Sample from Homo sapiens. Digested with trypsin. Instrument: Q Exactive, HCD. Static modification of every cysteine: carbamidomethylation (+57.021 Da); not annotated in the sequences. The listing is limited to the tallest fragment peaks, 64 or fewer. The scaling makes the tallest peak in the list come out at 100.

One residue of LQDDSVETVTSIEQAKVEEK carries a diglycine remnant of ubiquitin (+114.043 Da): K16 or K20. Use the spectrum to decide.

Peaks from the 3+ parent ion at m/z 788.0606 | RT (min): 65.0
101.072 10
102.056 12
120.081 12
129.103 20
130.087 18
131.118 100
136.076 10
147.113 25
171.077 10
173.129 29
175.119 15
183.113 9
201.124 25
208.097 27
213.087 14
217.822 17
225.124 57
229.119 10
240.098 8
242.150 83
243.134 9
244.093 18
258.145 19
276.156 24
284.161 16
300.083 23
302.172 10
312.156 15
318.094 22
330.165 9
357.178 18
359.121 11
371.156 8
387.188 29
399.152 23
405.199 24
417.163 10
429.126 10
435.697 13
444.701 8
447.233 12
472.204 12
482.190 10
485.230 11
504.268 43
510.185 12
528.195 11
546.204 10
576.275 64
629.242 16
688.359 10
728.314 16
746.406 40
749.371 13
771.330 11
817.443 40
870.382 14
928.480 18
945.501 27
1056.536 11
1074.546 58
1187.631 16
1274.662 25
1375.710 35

With the modification at K16, the peptide reads LQDDSVETVTSIEQAK(+114.04)VEEK. K16 fits y1 at 147.113, y3 at 405.199 and y4 at 504.268; the alternative, K20, fails to.

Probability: 0.99
Ions assigned: 147.11 -> y1, 276.16 -> y2, 405.20 -> y3, 504.27 -> y4, 746.41 -> y5, 817.44 -> y6, 945.50 -> y7, 1074.55 -> y8, 1187.63 -> y9, 1274.66 -> y10, 1375.71 -> y11, 688.36 -> y11++, 242.15 -> b2, 357.18 -> b3, 472.20 -> b4, 129.10 -> y1-H2O, 130.09 -> y1-NH3, 258.15 -> y2-H2O, 387.19 -> y3-H2O, 928.48 -> y7-NH3, 1056.54 -> y8-H2O, 225.12 -> b2-NH3, 870.38 -> b8-H2O, 173.13 -> internal TV-CO, 183.11 -> internal TV-H2O, 201.12 -> internal TV, 229.12 -> internal VE, 243.13 -> internal IE, 244.09 -> internal QD, 284.16 -> internal TVT-H2O, 300.08 -> internal DDS-H2O, 302.17 -> internal TVT, 312.16 -> internal VET-H2O, 318.09 -> internal DDS, 330.17 -> internal VET, 359.12 -> internal QDD, 417.16 -> internal DDSV, 101.07 -> imm. Q, 102.06 -> imm. E